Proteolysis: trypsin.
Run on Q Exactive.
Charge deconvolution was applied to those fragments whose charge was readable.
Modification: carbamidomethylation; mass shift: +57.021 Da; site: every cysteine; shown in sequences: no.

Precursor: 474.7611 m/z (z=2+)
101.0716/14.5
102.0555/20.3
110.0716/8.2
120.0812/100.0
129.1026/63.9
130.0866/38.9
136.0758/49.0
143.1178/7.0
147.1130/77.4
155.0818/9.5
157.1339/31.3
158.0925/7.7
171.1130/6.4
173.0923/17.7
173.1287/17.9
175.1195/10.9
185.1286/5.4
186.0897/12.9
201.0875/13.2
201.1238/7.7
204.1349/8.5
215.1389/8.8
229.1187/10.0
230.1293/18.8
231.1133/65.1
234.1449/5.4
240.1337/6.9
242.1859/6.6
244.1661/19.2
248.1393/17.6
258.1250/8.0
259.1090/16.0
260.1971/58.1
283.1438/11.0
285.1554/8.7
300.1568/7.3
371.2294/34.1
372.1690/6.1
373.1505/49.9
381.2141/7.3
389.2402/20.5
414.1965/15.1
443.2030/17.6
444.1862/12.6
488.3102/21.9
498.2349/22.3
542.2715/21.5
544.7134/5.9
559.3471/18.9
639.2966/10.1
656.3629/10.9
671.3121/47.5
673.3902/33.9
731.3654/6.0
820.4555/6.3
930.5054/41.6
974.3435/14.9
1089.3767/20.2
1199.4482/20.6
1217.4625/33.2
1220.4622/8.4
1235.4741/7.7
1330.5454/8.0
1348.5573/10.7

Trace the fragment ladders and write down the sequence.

The precursor's neutral mass is 947.508 Da, given m/z 474.7611 and charge 2+.

y series (read from the C-terminus; start 19.018, water plus a proton):
y1 147.1130: +128.0952 = K
y2 260.1971: +113.0841 = L/I
y3 389.2402: +129.0431 = E
y4 488.3102: +99.0700 = V
y5 559.3471: +71.0369 = A
y6 673.3902: +114.0431 = N
y7 820.4555: +147.0653 = F
Whole peptide (MH+) minus the last y ion: 128.06 = Q

QFNAVEIK matches; calculated mass 947.508 Da. These steps cannot tell L from I.

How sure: 0.99
Annotation:
147.1130: y1 +K
260.1971: y2 +I
389.2402: y3 +E
488.3102: y4 +V
559.3471: y5 +A
673.3902: y6 +N
820.4555: y7 +F
129.1026: y1-H2O
130.0866: y1-NH3
242.1859: y2-H2O
371.2294: y3-H2O
656.3629: y6-NH3
258.1250: b2-H2O
259.1090: b2-NH3
372.1690: b3-H2O
373.1505: b3-NH3
443.2030: b4-H2O
444.1862: b4-NH3
542.2715: b5-H2O
671.3121: b6-H2O
101.0716: a1
248.1393: a2
143.1178: internal-AV-CO
158.0925: internal-NA-CO
171.1130: internal-AV
186.0897: internal-NA
201.1238: internal-VE-CO
229.1187: internal-VE
285.1554: internal-NAV
300.1568: internal-AVE
414.1965: internal-NAVE
102.0555: imm(E)
120.0812: imm(F)